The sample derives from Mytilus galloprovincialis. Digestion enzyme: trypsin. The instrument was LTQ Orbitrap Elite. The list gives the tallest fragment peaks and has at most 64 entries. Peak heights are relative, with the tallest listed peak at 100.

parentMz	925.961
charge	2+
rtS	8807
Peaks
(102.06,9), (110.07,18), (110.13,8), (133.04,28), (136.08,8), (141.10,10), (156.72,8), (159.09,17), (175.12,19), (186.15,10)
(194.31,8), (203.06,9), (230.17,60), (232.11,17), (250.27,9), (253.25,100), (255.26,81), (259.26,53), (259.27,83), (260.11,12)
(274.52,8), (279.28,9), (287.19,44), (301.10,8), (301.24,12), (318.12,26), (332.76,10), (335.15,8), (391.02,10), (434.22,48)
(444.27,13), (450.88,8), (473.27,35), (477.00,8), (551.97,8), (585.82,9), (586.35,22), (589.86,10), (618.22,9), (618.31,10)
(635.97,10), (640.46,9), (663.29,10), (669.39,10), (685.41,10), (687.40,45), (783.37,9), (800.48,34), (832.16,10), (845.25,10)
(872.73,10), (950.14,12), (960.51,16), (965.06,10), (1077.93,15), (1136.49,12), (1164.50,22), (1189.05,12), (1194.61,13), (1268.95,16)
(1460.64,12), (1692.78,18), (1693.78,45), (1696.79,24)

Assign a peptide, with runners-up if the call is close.
(tmt)-GWLTLC(cam)VENDVC(cam)R (99%)

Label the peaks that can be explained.
ion	m/z
immonium C(cam)	133.04
immonium W	159.09
y(1)+	175.12
whole tag	230.17
b(1)+	287.19
y(2)-NH3+	318.12
y(2)+	335.15
y(3)+	434.22
b(2)+	473.27
b(3)+	586.35
y(5)+	663.29
b(4)-H2O+	669.39
b(4)+	687.40
b(5)+	800.48
b(6)+	960.51
y(9)+	1164.50